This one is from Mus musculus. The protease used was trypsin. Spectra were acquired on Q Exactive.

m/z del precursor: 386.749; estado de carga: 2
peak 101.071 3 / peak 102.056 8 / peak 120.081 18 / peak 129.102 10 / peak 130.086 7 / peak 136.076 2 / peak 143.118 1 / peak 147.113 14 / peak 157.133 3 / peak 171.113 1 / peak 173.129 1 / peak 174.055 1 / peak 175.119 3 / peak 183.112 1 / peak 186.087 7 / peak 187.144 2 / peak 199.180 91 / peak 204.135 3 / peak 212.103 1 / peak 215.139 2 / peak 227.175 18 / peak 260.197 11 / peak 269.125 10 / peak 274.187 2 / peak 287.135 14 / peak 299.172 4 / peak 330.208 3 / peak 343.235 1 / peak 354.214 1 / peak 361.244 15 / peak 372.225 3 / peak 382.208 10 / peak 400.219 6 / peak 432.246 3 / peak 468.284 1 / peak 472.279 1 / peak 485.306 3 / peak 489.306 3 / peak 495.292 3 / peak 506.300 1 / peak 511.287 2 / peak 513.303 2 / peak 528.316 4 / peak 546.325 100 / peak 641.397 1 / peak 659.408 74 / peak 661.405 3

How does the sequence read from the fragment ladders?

In neutral form, the 2+ precursor at m/z 386.749 has a mass of 771.483 Da.

The y-ion series, read from the C-terminus, with a start of 19.018 (water plus a proton):
y1 147.113: +128.095 = K
y2 260.197: +113.084 = L/I
y3 361.244: +101.047 = T
y4 489.306: +128.062 = Q
y5 546.325: +57.019 = G
y6 659.408: +113.083 = L/I
From the end of the y ladder to the whole peptide (MH+): 113.08 = L/I

Starting from a proton (1.007), the b series reads from the N-terminus:
b2 227.175: +226.168 = maybe L/I + L/I
b? 513.303: +286.128 = a stretch that the mass alone does not identify
Remainder from the last b ion to MH+ minus water: 241.18 = possibly K + L/I (order not shown)

Calculated mass 771.485 Da; matched peptide ILGQTLK. Telling L from I takes more than these masses.

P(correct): 99%
Peak identities: Q immonium 101.071, y1-H2O+ 129.102, y1-NH3+ 130.086, int LG-CO 143.118, y1+ 147.113, int LG 171.113, int GQ 186.087, int TL-CO 187.144, a2+ 199.180, int TL 215.139, b2+ 227.175, y2+ 260.197, int GQT-H2O 269.125, int GQT 287.135, int LGQ 299.172, y6++ 330.208, y3-H2O+ 343.235, y3+ 361.244, int LGQT 400.219, y4-NH3+ 472.279, a5+ 485.306, y4+ 489.306, b5-H2O+ 495.292, b5+ 513.303, y5-H2O+ 528.316, y5+ 546.325, y6-H2O+ 641.397, y6+ 659.408